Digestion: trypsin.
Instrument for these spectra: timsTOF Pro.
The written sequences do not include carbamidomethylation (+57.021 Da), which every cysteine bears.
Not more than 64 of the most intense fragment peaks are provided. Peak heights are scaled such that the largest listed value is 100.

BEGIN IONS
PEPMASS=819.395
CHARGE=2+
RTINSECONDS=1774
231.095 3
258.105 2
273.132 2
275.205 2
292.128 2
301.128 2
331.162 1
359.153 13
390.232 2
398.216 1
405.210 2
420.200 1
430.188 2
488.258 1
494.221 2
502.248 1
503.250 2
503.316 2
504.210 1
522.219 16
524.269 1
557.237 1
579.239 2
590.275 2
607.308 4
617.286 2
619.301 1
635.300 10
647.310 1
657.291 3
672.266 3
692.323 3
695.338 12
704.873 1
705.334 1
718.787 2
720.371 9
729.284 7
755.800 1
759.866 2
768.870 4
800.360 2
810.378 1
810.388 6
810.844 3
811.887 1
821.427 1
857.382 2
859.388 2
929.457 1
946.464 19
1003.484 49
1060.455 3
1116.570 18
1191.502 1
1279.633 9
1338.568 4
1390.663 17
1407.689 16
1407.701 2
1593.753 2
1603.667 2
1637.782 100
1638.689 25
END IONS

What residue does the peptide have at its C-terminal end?
K (lysine).

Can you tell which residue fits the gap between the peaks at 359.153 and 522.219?
The step is 163.066; tyrosine (Y) has residue mass 163.063 and matches it.

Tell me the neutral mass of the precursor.
Take the m/z, subtract 1.00728, multiply what remains by 2, and you get 1636.775 Da.

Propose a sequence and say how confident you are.
TEQYLGPEGCLDKK (near certain)

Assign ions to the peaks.
b2 at 231.095, y2 at 275.205, QY internal at 292.128, a3 at 331.162, b3 at 359.153, y3 at 390.232, QYL internal at 405.210, a4 at 494.221, y9^2 at 502.248, y4 at 503.316, b4-H2O at 504.210, b4 at 522.219, PEGCL internal at 557.237, a5 at 607.308, b5-H2O at 617.286, b5 at 635.300, PEGCLD internal at 672.266, b6 at 692.323, y12-H2O^2 at 695.338, y6 at 720.371, y13-H2O^2 at 759.866, y13^2 at 768.870, precursor-H2O^2 at 810.388, y8 at 946.464, y9 at 1003.484, y10 at 1116.570, y11 at 1279.633, y12-NH3 at 1390.663, y12 at 1407.689, precursor at 1637.782
Looks chimeric with: HYFMSCPNFGHGGK, 2+, precursor 819.85. Ions: b2 at 301.128, y4 at 398.216, b4 at 579.239, y10 at 1060.455, y11 at 1191.502, y12 at 1338.568